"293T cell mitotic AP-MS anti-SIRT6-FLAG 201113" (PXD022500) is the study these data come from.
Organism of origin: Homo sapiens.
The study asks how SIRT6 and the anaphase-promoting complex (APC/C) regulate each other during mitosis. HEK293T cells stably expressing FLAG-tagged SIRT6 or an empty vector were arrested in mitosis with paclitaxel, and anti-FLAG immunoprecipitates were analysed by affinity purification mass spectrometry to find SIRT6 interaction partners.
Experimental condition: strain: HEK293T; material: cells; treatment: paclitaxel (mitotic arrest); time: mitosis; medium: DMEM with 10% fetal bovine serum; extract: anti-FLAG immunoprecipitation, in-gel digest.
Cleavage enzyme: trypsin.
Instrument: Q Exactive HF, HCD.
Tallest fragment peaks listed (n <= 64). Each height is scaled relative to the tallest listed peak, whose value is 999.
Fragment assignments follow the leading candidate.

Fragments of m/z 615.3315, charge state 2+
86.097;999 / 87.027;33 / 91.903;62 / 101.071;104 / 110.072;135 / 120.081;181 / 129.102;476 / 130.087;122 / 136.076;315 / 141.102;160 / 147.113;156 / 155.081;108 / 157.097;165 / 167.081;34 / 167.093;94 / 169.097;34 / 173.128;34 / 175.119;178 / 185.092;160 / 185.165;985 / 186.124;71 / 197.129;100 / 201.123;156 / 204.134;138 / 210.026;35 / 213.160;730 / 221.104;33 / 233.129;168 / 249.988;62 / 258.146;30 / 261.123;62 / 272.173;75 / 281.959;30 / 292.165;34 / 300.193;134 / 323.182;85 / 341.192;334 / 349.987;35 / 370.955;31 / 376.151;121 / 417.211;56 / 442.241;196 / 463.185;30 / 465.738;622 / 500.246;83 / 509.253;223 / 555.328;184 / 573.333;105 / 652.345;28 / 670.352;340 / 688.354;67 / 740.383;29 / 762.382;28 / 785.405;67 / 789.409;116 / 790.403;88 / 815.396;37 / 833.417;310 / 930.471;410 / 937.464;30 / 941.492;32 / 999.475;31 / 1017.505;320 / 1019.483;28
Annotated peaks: 86.097 [immonium L/I] | 110.072 [immonium H] | 129.102 [y1-H2O+] | 130.087 [y1-NH3+] | 136.076 [immonium Y] | 147.113 [y1+] | 157.097 [int SP-CO] | 167.081 [int SP-H2O] | 173.128 [int LS-CO] | 185.092 [int SP] | 185.165 [a2+] | 201.123 [int LS] | 213.160 [b2+] | 233.129 [int PY-CO] | 261.123 [int PY] | 300.193 [b3+] | 323.182 [y2-H2O+] | 341.192 [y2+] | 376.151 [int PYD] | 417.211 [y6++] | 442.241 [y3+] | 463.185 [int SPYD] | 465.738 [y7++] | 500.246 [y8-H2O++] | 509.253 [y8++] | 555.328 [y4+] | 652.345 [y5-H2O+] | 670.352 [y5+] | 815.396 [y6-H2O+] | 833.417 [y6+] | 930.471 [y7+] | 1017.505 [y8+]
Sequence: VLSPYDLTH(+57.02)K
Probability: 75%